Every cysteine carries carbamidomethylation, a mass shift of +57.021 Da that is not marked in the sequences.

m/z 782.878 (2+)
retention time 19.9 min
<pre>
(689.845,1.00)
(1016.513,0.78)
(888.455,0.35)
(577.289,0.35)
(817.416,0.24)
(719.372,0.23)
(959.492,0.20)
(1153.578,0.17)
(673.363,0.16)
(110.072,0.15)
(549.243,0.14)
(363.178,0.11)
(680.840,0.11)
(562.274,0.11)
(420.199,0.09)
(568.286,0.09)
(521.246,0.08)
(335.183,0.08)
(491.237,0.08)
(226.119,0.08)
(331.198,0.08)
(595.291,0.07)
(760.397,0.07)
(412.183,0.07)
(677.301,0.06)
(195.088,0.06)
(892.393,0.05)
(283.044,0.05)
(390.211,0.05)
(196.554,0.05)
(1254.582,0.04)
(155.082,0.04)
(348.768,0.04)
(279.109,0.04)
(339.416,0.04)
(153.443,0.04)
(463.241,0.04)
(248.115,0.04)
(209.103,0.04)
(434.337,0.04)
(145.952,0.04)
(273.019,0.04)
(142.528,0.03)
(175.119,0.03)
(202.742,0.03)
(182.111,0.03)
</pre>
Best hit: GEPGAHGAAGSP[Oxidation]GLAGSR (0.70)
Precursor neutral mass: 1563.741 Da
Annotated peaks: y1 175.119 | y4 390.211 | y7 673.363 | y8 760.397 | y9 817.416 | y10 888.455 | y11 959.492 | y12 1016.513 | y13 1153.578 | y13++ 577.289 | y16++ 689.845 | b5 412.183 | b6 549.243 | b8 677.301 | b11 892.393 | y13-H2O++ 568.286 | y16-H2O++ 680.840 | a6 521.246 | int. PG 155.082 | int. HG 195.088 | int. AH 209.103 | int. PGA 226.119 | int. PGAH 363.178 | int. PGAHG 420.199 | int. PGAHGA 491.237 | immonium H 110.072

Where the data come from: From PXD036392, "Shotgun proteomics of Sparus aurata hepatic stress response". Derived from Sparus aurata. Label-free shotgun proteomics of gilthead seabream liver to characterise the hepatic stress response. Three separate trials (overcrowding, repeated net handling with air exposure, and hypoxia) each compared a control group with a challenged group in triplicate tanks, with two fish sampled per tank. The sample: material: liver; trial: net handling; time: 45 days. Protease for the digest: trypsin. The experiment used Q Exactive as its mass spectrometer.